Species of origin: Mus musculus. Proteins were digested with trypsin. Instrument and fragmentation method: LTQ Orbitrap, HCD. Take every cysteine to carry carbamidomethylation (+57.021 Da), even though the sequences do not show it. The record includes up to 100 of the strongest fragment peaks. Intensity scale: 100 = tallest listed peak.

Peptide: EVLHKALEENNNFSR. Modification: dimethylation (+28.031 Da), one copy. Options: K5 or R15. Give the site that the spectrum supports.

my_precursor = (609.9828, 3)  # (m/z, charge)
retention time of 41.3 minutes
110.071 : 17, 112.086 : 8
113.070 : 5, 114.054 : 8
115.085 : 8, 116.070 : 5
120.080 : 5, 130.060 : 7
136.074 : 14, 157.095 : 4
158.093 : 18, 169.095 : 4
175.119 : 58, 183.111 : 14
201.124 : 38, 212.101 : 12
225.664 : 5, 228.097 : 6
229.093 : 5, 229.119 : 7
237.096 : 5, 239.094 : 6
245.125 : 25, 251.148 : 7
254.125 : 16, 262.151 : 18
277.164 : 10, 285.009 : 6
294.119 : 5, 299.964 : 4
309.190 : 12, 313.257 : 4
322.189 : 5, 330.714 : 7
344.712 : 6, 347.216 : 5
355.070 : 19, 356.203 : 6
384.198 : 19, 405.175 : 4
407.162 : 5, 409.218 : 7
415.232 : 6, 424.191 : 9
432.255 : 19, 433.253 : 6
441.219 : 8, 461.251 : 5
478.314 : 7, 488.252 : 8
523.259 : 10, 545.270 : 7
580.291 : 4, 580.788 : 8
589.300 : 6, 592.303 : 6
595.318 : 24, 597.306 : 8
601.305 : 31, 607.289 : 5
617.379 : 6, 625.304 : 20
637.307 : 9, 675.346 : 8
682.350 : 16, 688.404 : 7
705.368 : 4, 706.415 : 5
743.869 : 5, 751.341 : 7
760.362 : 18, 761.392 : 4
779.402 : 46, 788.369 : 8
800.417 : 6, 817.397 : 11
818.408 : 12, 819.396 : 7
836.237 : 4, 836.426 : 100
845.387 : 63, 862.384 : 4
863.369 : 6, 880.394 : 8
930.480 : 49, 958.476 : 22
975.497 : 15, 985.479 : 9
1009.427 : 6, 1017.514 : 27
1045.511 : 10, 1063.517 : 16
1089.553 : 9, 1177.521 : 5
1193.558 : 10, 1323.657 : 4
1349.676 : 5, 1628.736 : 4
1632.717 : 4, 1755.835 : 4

For y1 at 175.119, y2 at 262.151 and y10 at 1193.558, K5 gives a match and placement on R15 gives none. So it is K5: EVLHK[Dimethyl]ALEENNNFSR.

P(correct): 0.90
Peak assignments:
175.119,y1
262.151,y2
409.218,y3
523.259,y4
637.307,y5
751.341,y6
880.394,y7
1009.427,y8
1193.558,y10
1349.676,y11
675.346,y11++
743.869,y12++
800.417,y13++
229.119,b2
706.415,b6
158.093,y1-NH3
245.125,y2-NH3
862.384,y7-H2O
863.369,y7-NH3
461.251,b4-H2O
617.379,b5-H2O
309.190,b5-H2O++
688.404,b6-H2O
344.712,b6-H2O++
818.408,b14-H2O++
201.124,a2
478.314,int. LHK[Dimethyl]A
110.071,imm(H)
112.086,imm(R-NH3)
120.080,imm(F)